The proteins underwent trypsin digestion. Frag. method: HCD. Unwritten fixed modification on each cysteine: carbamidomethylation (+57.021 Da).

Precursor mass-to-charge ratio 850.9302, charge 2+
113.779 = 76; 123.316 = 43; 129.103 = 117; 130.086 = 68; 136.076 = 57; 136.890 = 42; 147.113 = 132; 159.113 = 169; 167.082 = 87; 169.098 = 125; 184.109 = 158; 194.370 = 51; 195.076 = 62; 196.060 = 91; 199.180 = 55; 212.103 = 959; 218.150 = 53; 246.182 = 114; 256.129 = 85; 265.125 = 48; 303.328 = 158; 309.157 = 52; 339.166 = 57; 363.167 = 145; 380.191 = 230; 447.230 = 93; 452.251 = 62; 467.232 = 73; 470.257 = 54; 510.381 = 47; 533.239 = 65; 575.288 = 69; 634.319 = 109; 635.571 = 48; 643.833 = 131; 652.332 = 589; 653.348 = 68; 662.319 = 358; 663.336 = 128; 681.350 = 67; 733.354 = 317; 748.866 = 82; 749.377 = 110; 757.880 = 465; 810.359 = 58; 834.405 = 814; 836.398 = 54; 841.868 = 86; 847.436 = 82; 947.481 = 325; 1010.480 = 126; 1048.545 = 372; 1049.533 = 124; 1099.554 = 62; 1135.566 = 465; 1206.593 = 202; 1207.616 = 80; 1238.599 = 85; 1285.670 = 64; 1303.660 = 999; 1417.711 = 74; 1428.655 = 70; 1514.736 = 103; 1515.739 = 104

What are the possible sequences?
SVPNPASTLTASQSNAR
Conf.: 99%

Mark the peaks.
* 159.11 = a2+
* 169.10 = b2-H2O+
* 184.11 = int. PN-CO
* 212.10 = int. PN
* 256.13 = int. PAS
* 309.16 = int. PNP
* 380.19 = b4-H2O+
* 447.23 = y4+
* 470.26 = int. PASTL
* 575.29 = y5+
* 652.33 = y13++
* 662.32 = y6+
* 733.35 = y7+
* 748.87 = y15-H2O++
* 757.88 = y15++
* 834.41 = y8+
* 947.48 = y9+
* 1048.55 = y10+
* 1135.57 = y11+
* 1206.59 = y12+
* 1303.66 = y13+
* 1417.71 = y14+
* 1514.74 = y15+
* 1515.74 = y15+ M+1

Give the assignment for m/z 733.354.
The ion observed at m/z 733.354 is y7+. It represents the last 7 residues (ASQSNAR), charge 1+.